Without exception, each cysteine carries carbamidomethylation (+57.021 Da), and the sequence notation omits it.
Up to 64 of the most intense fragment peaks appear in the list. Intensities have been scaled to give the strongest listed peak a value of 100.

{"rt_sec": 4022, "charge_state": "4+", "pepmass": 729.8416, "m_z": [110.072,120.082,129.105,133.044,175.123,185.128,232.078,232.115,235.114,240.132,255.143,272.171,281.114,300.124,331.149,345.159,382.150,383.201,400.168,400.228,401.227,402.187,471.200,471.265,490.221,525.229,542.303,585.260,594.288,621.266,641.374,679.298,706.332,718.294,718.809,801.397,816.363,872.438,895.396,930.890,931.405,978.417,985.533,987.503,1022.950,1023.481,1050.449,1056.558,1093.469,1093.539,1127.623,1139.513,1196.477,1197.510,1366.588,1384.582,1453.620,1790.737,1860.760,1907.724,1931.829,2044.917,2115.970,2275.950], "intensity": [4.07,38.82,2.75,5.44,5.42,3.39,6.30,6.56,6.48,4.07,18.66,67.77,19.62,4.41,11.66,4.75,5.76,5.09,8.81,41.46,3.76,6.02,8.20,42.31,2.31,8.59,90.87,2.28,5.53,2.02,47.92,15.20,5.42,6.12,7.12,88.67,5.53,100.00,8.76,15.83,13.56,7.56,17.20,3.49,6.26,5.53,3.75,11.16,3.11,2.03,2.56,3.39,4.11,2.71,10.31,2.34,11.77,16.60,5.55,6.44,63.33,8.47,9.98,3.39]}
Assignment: DFHAAHPSDAFSTSFGGGAALACVAAQPR - very strong
Mods: only the fixed ones | Monoisotopic mass: 2915.3409 Da | Error: -1.2 ppm | Cleavages seen: 16 of 28 | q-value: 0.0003
Fragment matches: 272.171 y2; 400.228 y3; 471.265 y4; 542.303 y5; 641.374 y6; 801.397 y7; 872.438 y8; 985.533 y9; 1056.558 y10; 400.168 b3; 471.200 b4; 679.298 b6; 978.417 b9; 525.229 b10++; 1384.582 b13; 895.396 b18++; 1860.760 b19; 930.890 b19++; 1931.829 b20; 2044.917 b21; 1022.950 b21++; 2115.970 b22; 2275.950 b23; 255.143 y2-NH3; 383.201 y3-NH3; 382.150 b3-H2O; 331.149 b6-H2O++; 1366.588 b13-H2O; 1453.620 b14-H2O; 185.128 int AL; 345.159 int LAC; 110.072 imm(H); 120.082 imm(F); 133.044 imm(C(cam))

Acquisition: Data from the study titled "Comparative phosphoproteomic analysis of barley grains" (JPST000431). Proteins were subjected to digestion with trypsin. The instrument was TripleTOF 5600.